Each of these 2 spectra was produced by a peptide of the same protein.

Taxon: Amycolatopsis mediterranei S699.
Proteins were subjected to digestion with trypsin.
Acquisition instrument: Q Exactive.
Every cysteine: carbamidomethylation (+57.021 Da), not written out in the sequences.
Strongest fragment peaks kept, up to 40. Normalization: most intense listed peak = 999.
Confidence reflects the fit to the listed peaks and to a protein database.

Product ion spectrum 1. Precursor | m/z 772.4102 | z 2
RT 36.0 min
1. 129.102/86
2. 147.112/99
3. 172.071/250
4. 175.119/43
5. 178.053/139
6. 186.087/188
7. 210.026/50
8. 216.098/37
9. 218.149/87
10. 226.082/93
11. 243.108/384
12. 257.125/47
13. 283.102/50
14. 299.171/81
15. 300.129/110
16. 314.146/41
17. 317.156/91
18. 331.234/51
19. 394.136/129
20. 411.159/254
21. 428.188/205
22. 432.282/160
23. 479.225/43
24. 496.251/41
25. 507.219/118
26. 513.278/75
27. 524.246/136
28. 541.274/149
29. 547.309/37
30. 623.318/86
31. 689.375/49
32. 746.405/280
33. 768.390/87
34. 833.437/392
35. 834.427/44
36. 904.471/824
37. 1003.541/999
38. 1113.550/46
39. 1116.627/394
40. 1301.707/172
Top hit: NGAGQIVASGAADTIAK (very strong, 99%)
Fragment ions:
129.102: y1-H2O
147.112: y1
172.071: b2
186.087: int GQ
216.098: int ASG
218.149: y2
226.082: b3-NH3
243.108: b3
257.125: int AGQ
283.102: b4-NH3
299.171: int GQI
300.129: b4
314.146: int GAGQ
331.234: y3
411.159: b5-NH3
428.188: b5
432.282: y4
513.278: a6
524.246: b6-NH3
541.274: b6
547.309: y5
623.318: b7-NH3
746.405: y8
833.437: y9
904.471: y10
1003.541: y11
1116.627: y12
1301.707: y14

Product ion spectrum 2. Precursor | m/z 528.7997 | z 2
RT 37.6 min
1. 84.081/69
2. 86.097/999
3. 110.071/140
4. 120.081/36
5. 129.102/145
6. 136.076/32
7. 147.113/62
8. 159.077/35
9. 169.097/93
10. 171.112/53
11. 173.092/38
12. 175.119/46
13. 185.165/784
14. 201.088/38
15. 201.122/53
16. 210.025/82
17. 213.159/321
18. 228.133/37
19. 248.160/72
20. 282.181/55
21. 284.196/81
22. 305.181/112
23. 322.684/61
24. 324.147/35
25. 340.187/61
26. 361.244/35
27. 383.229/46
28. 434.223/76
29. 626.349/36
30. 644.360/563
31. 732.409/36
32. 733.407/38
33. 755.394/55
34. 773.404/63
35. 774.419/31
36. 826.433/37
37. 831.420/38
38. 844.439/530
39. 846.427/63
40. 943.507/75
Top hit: IVAEPLEGTK (very strong, 99%)
Fragment ions:
84.081: Imm-K-NH3
86.097: Imm-L/I
129.102: y1-H2O
147.113: y1
159.077: int GT
171.112: int VA
173.092: int AE-CO
185.165: a2
201.088: int AE
213.159: b2
248.160: y2
284.196: b3
305.181: y3
322.684: y6^2
340.187: int EPL
434.223: y4
626.349: y6-H2O
644.360: y6
755.394: y7-H2O
773.404: y7
826.433: y8-H2O
844.439: y8
943.507: y9

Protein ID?
[acyl-carrier-protein] S-malonyltransferase (RAM_10685, A0A9R0NU48).

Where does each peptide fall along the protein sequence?
NGAGQIVASGAADTIAK (141-157), IVAEPLEGTK (158-167).

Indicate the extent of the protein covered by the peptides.
27/291 residues (9%).